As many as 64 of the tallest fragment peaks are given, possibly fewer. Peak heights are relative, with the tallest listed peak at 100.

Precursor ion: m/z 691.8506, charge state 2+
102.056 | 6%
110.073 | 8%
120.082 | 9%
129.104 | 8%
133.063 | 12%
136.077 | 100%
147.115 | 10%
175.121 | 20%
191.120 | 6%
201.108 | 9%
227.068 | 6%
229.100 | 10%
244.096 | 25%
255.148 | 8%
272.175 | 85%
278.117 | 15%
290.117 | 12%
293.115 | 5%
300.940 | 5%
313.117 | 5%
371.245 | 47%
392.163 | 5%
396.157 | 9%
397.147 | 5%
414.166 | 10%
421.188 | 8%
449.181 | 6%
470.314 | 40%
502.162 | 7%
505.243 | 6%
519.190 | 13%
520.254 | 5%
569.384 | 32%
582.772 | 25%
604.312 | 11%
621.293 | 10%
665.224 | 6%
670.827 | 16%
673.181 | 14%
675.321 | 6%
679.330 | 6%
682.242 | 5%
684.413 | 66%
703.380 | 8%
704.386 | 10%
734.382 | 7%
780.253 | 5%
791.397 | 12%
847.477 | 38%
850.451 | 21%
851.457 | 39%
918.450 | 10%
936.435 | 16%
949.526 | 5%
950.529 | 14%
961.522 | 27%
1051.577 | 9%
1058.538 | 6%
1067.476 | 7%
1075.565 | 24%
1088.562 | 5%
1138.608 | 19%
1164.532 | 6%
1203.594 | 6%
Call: GSYNNYDVVVPR 99%
Modifications: none
Monoisotopic mass: 1381.6626 Da
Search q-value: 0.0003
Source protein: ABC transporter permease (KII88_04110, A0AB35FZ50)
Identified fragments:
102.056 | 6% (?)
110.073 | 8% (?)
120.082 | 9% (?)
129.104 | 8% (?)
133.063 | 12% (?)
136.077 | 100% (Y immonium)
147.115 | 10% (?)
175.121 | 20% (y1)
191.120 | 6% (?)
201.108 | 9% (?)
227.068 | 6% (?)
229.100 | 10% (?)
244.096 | 25% (?)
255.148 | 8% (y2-NH3)
272.175 | 85% (y2)
278.117 | 15% (int(YN))
290.117 | 12% (b3-H2O)
293.115 | 5% (?)
300.940 | 5% (?)
313.117 | 5% (?)
371.245 | 47% (y3)
392.163 | 5% (int(YNN))
396.157 | 9% (?)
397.147 | 5% (?)
414.166 | 10% (?)
421.188 | 8% (?)
449.181 | 6% (?)
470.314 | 40% (y4)
502.162 | 7% (?)
505.243 | 6% (?)
519.190 | 13% (b5-NH3)
520.254 | 5% (?)
569.384 | 32% (y5)
582.772 | 25% (?)
604.312 | 11% (?)
621.293 | 10% (?)
665.224 | 6% (?)
670.827 | 16% (?)
673.181 | 14% (?)
675.321 | 6% (?)
679.330 | 6% (?)
682.242 | 5% (?)
684.413 | 66% (y6)
703.380 | 8% (?)
704.386 | 10% (?)
734.382 | 7% (?)
780.253 | 5% (?)
791.397 | 12% (?)
847.477 | 38% (y7)
850.451 | 21% (?)
851.457 | 39% (?)
918.450 | 10% (?)
936.435 | 16% (?)
949.526 | 5% (?)
950.529 | 14% (?)
961.522 | 27% (y8)
1051.577 | 9% (?)
1058.538 | 6% (y9-NH3)
1067.476 | 7% (?)
1075.565 | 24% (y9)
1088.562 | 5% (?)
1138.608 | 19% (?)
1164.532 | 6% (?)
1203.594 | 6% (?)
Probably co-isolated: FAPMSDTIDETR/2 at m/z 691.83, with y6 (734.38) | y8 (936.44) | y9 (1067.48) | y10 (1164.53)

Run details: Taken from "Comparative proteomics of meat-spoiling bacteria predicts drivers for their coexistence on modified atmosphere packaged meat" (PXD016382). Sample details: material: bacterial cells; medium: meat simulation medium; time: exponential growth phase. Cleaved with trypsin. Spectra from Q Exactive HF-X, fragmentation method HCD.